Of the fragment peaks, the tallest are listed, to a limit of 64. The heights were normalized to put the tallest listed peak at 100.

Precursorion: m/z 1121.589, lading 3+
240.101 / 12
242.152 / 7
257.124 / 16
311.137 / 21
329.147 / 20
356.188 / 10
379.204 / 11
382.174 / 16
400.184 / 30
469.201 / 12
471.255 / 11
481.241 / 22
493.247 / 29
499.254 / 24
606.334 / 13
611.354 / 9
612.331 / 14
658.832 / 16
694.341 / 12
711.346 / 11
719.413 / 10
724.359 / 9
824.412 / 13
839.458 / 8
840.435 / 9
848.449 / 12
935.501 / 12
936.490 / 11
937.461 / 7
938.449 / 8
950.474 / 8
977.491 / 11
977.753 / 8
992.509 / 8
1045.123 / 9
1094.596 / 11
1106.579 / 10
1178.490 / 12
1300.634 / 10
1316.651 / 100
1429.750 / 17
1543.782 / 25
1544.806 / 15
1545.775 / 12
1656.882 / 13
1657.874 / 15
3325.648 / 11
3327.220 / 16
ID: EAQAVINNLGAQLQQQLNLPNQEELINTMK (very strong)
PTMs: none
Elemental formula: C143H240N42O49S
Theoretical neutral mass: 3361.7300 Da
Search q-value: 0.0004
Measured neutral mass: 3361.745 Da
Residues whose order the peaks leave open: E1-Q3, L9-Q16, P20-Q22, T28-K30
Ion assignments: 242.152 is int(QL); 257.124 is int(QQ); 311.137 is b(3)-H2O; 329.147 is b(3); 379.204 is y(3); 382.174 is b(4)-H2O; 400.184 is b(4); 471.255 is a(5); 481.241 is b(5)-H2O; 493.247 is y(4); 499.254 is b(5); 606.334 is y(5); 612.331 is b(6); 658.832 is y(11) 2+; 719.413 is y(6); 840.435 is b(8); 848.449 is y(7); 935.501 is b(9)-H2O; 936.490 is b(9)-NH3; 977.491 is y(8); 992.509 is b(10)-H2O; 1316.651 is y(11); 1429.750 is y(12); 1543.782 is y(13); 1656.882 is y(14); 1657.874 is y(14) isotope

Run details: The sample was prepared from Temnothorax nylanderi. For digestion, trypsin was used. Instrument: Q Exactive HF, HCD.